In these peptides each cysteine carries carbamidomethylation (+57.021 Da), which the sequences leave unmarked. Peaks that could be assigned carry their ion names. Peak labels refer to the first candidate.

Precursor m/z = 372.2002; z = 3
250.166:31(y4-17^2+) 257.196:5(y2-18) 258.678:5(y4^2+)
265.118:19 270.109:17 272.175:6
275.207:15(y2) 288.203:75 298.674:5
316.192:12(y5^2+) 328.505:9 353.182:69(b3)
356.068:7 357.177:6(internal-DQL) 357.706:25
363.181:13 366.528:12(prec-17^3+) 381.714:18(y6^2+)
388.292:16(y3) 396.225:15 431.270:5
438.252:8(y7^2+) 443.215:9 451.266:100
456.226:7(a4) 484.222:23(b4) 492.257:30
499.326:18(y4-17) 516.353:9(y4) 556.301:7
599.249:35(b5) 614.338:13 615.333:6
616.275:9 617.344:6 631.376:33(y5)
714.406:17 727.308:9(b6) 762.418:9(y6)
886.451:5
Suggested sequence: QE(-h2o)LMDQLKK [good, 85%]
Matched intensity: 46%; Precursor neutral mass: 1113.579 Da

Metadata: The specimen is from Myxococcus xanthus DK 1622. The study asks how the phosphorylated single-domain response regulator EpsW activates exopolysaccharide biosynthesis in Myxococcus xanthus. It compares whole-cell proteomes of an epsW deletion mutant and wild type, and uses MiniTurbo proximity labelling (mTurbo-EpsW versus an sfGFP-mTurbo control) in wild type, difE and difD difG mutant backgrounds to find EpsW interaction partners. The sample: strain: DK1622 background; material: cells. Digested with trypsin. Instrument: Orbitrap Exploris 480, HCD.